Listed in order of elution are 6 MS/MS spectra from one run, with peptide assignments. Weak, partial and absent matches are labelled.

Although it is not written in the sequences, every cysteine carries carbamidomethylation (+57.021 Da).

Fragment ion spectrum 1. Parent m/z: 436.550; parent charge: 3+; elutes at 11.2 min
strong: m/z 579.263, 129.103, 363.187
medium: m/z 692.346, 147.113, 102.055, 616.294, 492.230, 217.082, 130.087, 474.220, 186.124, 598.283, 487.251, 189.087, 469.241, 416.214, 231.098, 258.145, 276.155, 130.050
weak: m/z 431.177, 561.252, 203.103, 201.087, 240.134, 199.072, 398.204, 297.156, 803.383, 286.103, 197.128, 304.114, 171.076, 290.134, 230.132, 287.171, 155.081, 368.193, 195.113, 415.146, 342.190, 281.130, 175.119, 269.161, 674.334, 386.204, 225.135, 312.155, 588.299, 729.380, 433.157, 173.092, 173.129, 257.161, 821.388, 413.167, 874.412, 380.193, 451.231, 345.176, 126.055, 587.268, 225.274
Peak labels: y1 (147.113); y2 (276.155); y3 (363.187); y4 (492.230); y5 (579.263); y5++ (290.134); y6 (692.346); y7 (821.388); b2 (186.124); b3 (287.171); b4 (416.214); b5 (487.251); b6 (616.294); b7 (729.380); y1-H2O (129.103); y1-NH3 (130.087); y2-H2O (258.145); y3-H2O (345.176); y3-H2O++ (173.092); y4-H2O (474.220); y5-H2O (561.252); y5-H2O++ (281.130); y6-H2O (674.334); y7-H2O (803.383); y8-H2O (874.412); b3-H2O (269.161); b4-H2O (398.204); b5-H2O (469.241); b6-H2O (598.283); a6 (588.299); int SE-CO (189.087); int SE-H2O (199.072); int EA (201.087); int TE-CO (203.103); int SE (217.082); int TE (231.098); int SES-H2O (286.103); int SES (304.114); int TEAE (431.177); int SESE (433.157); imm E (102.055)
Assignment: GKTEAELSESEK (confidence 99%)
Theoretical neutral mass: 1306.6252 Da; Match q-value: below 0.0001

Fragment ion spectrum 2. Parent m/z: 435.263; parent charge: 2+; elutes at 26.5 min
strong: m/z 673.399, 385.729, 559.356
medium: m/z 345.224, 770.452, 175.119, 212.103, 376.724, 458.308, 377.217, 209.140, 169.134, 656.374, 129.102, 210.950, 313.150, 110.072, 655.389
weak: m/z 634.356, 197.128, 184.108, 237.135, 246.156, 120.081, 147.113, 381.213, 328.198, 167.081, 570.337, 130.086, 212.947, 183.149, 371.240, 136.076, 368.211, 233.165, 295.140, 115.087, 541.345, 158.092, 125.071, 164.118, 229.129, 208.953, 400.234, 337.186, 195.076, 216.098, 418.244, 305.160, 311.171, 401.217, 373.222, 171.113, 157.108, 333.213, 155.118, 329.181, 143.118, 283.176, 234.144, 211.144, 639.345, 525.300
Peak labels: y1 (175.119); y2 (246.156); y3 (345.224); y4 (458.308); y5 (559.356); y6 (673.399); y7 (770.452); y7++ (385.729); b2 (197.128); b3 (311.171); b5 (525.300); y1-H2O (157.108); y1-NH3 (158.092); y2-NH3 (229.129); y3-NH3 (328.198); y5-H2O (541.345); y6-H2O (655.389); y6-NH3 (656.374); y7-H2O++ (376.724); y7-NH3++ (377.217); a2 (169.134); a3 (283.176); int VA-CO (143.118); int VA (171.113); int PN-CO (184.108); int PN (212.103); int NT (216.098); int PNT-H2O (295.140); int PNT (313.150); int NTI (329.181)
Assignment: VPNTIVAR (confidence 99%)
Theoretical neutral mass: 868.5131 Da; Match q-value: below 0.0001

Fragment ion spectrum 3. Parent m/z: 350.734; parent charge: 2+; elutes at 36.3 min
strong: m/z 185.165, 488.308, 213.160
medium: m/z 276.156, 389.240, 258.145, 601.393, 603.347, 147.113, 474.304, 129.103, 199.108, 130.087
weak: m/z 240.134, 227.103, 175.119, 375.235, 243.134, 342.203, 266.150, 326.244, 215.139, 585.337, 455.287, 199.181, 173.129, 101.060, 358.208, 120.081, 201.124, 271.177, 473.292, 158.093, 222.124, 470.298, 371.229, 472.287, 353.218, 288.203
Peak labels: -
Assignment: unknown

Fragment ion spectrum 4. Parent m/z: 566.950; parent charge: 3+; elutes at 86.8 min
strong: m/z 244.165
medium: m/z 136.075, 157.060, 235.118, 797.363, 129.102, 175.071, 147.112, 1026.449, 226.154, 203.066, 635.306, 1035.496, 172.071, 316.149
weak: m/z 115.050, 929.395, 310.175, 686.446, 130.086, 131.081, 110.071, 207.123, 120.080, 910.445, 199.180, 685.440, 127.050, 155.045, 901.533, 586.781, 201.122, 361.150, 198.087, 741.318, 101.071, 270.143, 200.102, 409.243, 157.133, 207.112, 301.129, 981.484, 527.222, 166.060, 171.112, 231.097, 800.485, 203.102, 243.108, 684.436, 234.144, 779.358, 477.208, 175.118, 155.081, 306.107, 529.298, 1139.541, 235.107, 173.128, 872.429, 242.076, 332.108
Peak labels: y1 (147.112); y2 (310.175); y3 (409.243); y7 (797.363); y8 (910.445); y9 (981.484); b2 (172.071); b3 (243.108); b5 (477.208); y1-H2O (129.102); y1-NH3 (130.086); y7-H2O (779.358); b2-NH3 (155.045); int TDD (332.108); imm Q (101.071); imm Y (136.075)
Assignment: GNAYAQIAIGTDDVYK (confidence 99%)
Theoretical neutral mass: 1697.8261 Da; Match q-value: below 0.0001

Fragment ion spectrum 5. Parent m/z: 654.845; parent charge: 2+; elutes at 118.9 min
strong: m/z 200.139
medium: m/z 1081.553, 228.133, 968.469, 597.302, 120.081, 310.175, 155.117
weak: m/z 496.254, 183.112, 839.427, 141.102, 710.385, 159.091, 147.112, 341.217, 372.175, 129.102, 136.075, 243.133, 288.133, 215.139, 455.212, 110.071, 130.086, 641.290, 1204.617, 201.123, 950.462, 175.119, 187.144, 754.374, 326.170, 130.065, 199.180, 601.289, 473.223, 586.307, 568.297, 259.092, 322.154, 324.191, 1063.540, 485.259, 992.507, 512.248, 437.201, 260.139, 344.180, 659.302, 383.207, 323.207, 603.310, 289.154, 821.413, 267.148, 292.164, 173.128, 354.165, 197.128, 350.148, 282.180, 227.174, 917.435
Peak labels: y1 (147.112); y2 (310.175); y3 (496.254); y4 (597.302); y5 (710.385); y6 (839.427); y7 (968.469); y8 (1081.553); b2 (228.133); b3 (341.217); y1-H2O (129.102); y1-NH3 (130.086); y2-H2O (292.164); y6-H2O (821.413); y7-H2O (950.462); y8-H2O (1063.540); b3-H2O (323.207); b3-NH3 (324.191); a2 (200.139); int IT-CO (187.144); int IT-H2O (197.128); int IL-CO (199.180); int IT (215.139); int IL (227.174); int LE (243.133); int EE (259.092); int TW-CO (260.139); int TW (288.133); int WY-CO (322.154); int EIT-H2O (326.170); int EIT (344.180); int WY (350.148); int LEE-H2O (354.165); int LEE (372.175); int EEIT (473.223); int ILEE (485.259); imm Y (136.075); imm W (159.091)
Assignment: NILEEITWYK (confidence 99%)
Theoretical neutral mass: 1307.6762 Da; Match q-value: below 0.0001

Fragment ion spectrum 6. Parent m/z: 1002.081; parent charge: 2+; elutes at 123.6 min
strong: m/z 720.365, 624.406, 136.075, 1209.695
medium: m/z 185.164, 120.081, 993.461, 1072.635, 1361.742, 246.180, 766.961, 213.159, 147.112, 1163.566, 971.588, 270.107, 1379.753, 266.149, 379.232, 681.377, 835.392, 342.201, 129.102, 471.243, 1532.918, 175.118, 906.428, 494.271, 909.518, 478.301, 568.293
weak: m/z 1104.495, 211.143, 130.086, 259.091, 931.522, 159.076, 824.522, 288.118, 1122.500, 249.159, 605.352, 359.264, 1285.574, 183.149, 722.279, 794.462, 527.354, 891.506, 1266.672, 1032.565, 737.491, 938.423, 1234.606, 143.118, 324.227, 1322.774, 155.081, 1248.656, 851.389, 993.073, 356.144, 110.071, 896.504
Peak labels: y1 (147.112); y2 (246.180); y3 (359.264); y5 (527.354); y6 (624.406); y7 (737.491); y8 (824.522); y9 (971.588); y10 (1072.635); y11 (1209.695); y11++ (605.352); y12 (1322.774); y14 (1532.918); y14++ (766.961); b2 (213.159); b3 (342.201); b4 (471.243); b5 (568.293); b6 (681.377); b7 (794.462); b8 (931.522); b9 (1032.565); b11 (1266.672); b12 (1379.753); y1-H2O (129.102); y1-NH3 (130.086); b11-H2O (1248.656); b12-H2O (1361.742); a2 (185.164); precursor-H2O++ (993.073); int PL-CO (183.149); int PL (211.143); int EE (259.091); int PPA (266.149); int PLI (324.227); int EEP (356.144); int LPPA (379.232); int PPALV (478.301); imm H (110.071); imm F (120.081)
Assignment: VIEEPLIHTFSLPPALVK (confidence 99%)
Theoretical neutral mass: 2002.1503 Da; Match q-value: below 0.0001

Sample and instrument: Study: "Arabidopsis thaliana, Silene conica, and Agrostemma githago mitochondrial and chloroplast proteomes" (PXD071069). enzyme=trypsin. Which instrument and fragmentation? Q Exactive HF and HCD.